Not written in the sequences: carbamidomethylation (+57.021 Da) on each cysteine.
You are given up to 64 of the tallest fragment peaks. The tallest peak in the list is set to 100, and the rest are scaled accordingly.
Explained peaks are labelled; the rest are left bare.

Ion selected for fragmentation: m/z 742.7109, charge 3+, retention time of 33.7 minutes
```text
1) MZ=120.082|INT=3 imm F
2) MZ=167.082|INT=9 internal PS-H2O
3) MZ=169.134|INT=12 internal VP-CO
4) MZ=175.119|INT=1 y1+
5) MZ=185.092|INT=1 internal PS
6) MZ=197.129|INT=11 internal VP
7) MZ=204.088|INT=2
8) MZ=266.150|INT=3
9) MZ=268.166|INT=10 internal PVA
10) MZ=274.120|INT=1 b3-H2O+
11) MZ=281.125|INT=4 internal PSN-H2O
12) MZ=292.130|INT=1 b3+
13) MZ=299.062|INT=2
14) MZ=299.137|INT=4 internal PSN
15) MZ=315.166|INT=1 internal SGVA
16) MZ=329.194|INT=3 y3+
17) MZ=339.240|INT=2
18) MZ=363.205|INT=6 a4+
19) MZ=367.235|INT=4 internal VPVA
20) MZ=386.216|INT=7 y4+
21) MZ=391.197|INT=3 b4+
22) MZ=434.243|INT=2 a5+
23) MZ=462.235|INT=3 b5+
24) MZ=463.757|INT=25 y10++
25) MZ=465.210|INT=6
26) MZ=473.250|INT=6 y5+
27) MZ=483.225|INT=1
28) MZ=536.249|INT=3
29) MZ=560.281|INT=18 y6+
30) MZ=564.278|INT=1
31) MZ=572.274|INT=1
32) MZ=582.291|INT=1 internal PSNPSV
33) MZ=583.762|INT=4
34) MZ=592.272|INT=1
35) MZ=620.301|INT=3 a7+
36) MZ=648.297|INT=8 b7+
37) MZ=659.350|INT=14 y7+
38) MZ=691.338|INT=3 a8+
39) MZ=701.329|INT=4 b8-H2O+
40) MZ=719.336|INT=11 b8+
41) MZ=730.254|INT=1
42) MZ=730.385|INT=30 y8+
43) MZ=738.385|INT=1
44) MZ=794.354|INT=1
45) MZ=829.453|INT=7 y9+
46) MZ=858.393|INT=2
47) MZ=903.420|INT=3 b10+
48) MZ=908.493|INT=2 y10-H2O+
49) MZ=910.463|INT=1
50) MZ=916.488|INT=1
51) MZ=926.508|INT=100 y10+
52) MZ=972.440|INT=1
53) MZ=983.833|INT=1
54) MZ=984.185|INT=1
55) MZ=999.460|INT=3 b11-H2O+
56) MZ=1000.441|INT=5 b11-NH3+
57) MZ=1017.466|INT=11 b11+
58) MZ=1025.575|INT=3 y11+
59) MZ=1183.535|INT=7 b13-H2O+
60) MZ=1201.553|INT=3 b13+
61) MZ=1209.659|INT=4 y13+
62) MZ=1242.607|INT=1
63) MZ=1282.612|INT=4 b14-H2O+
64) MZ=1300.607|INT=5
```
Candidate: FSGVAGEAPSNPSVPVAVSSGPGR
Estimated confidence: high
Also possible: -
Intensity explained: 89%
Protein match: FH1/FH2 domain-containing protein 1 (FHOD1, Q9Y613)
Residues: 1021-1044
Organism: Homo sapiens
Neutral mass: 2225.111 Da

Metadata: Sample origin: Homo sapiens. Digestion was done with trypsin. Dissociation method: HCD.